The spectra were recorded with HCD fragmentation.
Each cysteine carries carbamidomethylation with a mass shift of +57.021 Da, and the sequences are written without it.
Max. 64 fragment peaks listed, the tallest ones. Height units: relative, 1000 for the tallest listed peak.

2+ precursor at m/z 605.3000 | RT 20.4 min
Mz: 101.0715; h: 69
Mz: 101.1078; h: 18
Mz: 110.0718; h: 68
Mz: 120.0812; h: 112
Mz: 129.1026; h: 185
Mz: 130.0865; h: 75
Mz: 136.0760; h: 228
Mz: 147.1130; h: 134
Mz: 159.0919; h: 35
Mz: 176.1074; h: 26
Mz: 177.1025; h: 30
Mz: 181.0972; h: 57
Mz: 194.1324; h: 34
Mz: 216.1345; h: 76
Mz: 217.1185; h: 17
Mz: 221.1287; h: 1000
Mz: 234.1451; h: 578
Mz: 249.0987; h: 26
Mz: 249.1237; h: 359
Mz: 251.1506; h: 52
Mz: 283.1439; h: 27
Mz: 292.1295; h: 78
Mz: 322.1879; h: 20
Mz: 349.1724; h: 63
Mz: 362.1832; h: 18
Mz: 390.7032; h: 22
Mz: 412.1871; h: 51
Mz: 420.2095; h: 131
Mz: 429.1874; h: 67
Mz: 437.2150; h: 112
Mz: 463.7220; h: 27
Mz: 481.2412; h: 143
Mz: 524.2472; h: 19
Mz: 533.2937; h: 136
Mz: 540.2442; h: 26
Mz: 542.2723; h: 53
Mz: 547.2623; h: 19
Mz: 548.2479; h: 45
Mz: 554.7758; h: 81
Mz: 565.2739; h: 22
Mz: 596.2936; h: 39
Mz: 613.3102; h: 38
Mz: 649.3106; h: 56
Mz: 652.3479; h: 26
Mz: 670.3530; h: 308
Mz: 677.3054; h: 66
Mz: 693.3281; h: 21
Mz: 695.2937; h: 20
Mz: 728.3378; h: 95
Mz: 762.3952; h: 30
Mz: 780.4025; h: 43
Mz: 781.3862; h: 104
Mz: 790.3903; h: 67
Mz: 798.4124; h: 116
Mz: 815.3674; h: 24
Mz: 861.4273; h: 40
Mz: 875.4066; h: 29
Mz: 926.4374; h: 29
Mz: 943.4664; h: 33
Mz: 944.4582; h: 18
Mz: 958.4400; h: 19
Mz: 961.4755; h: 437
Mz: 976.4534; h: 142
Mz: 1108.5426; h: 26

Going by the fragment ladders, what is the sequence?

Neutral mass 1208.585 Da (precursor m/z 605.3000, 2+).

y ladder as read from the C-terminus, with water plus a proton (19.018) as the base:
y1 147.1130: +128.0952 = K
y2 234.1451: +87.0321 = S
y3 349.1724: +115.0273 = D
y4 420.2095: +71.0371 = A
y5 533.2937: +113.0842 = L/I
y6 670.3530: +137.0593 = H
y7 798.4124: +128.0594 = Q
y8 961.4755: +163.0631 = Y
y9 1108.5426: +147.0671 = F
Intact peptide (MH+) less the final y ion: 101.05 = T

The b ions, taken from the N-terminus, build up from a proton (1.007):
b2 249.1237: +248.1164 = a gap consistent with F + T
b3 412.1871: +163.0634 = Y
b4 540.2442: +128.0571 = Q
b5 677.3054: +137.0612 = H
b6 790.3903: +113.0849 = L/I
b7 861.4273: +71.0370 = A
b8 976.4534: +115.0261 = D
Step from the final b ion to the whole peptide (MH+ - H2O): 215.13 = a gap consistent with K + S

The matching sequence is TFYQHLADSK, which has a calculated mass of 1208.583 Da. Telling L from I takes more than these masses.

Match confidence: 99%
Ion assignments:
* 101.0715 = imm(Q)
* 101.1078 = imm(K)
* 110.0718 = imm(H)
* 120.0812 = imm(F)
* 129.1026 = y1-H2O+
* 130.0865 = y1-NH3+
* 136.0760 = imm(Y)
* 147.1130 = y1+
* 216.1345 = y2-H2O+
* 217.1185 = y2-NH3+
* 221.1287 = a2+
* 234.1451 = y2+
* 249.1237 = b2+
* 251.1506 = internal-HL
* 292.1295 = internal-YQ
* 322.1879 = internal-HLA
* 349.1724 = y3+
* 390.7032 = y7-H2O++
* 412.1871 = b3+
* 420.2095 = y4+
* 429.1874 = internal-YQH
* 437.2150 = internal-HLAD
* 481.2412 = y8++
* 533.2937 = y5+
* 540.2442 = b4+
* 542.2723 = internal-YQHL
* 554.7758 = y9++
* 596.2936 = parent-H2O++
* 649.3106 = a5+
* 652.3479 = y6-H2O+
* 670.3530 = y6+
* 677.3054 = b5+
* 762.3952 = a6+
* 780.4025 = y7-H2O+
* 781.3862 = y7-NH3+
* 790.3903 = b6+
* 798.4124 = y7+
* 861.4273 = b7+
* 943.4664 = y8-H2O+
* 958.4400 = b8-H2O+
* 961.4755 = y8+
* 976.4534 = b8+
* 1108.5426 = y9+